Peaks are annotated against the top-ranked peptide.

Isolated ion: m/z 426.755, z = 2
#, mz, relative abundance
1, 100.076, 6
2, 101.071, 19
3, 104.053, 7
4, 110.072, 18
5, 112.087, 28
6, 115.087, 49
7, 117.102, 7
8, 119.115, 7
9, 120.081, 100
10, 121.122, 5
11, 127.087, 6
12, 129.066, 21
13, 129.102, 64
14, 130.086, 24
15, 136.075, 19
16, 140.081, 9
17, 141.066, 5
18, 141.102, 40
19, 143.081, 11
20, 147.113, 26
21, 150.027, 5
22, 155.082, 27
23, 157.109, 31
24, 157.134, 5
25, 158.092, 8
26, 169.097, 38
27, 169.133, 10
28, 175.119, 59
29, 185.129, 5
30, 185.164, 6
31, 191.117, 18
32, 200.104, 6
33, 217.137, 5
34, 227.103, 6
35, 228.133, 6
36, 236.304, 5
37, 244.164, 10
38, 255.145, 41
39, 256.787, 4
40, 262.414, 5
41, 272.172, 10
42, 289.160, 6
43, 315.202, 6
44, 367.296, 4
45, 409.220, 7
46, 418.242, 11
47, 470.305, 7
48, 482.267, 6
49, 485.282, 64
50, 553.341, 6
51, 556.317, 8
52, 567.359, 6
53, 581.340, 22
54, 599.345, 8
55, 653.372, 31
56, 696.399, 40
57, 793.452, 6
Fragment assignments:
175.12 → y1 +R
272.17 → y2 +P
470.31 → y4 +VV
599.35 → y5 +E
696.40 → y6 +P
482.27 → b4
581.34 → b5 +V
157.11 → y1-H2O
158.09 → y1-NH3
255.15 → y2-NH3
553.34 → a5
418.24 → precursor-NH3(2+)
112.09 → immonium R-NH3
Proposed peptide: RPEVVPR [firm]
Modified residues: none
Monoisotopic mass: 851.4977 Da
Intensity explained: 27%
From protein: 50S ribosomal protein L13 (PCOR1329_LOCUS84415, A0ABN9YGM9)
Neutral mass: 851.495 Da
Order taken from the database: none

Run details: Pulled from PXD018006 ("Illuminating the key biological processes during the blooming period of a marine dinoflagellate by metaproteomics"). The origin of the sample is Prorocentrum donghaiense. Sample details: material: cells (field phytoplankton); setting: coastal sea, dinoflagellate bloom area; extract: tryptic peptides, high-pH reversed-phase fraction. Proteins were subjected to digestion with trypsin. Mass spectrometer Q Exactive HF, fragmentation HCD.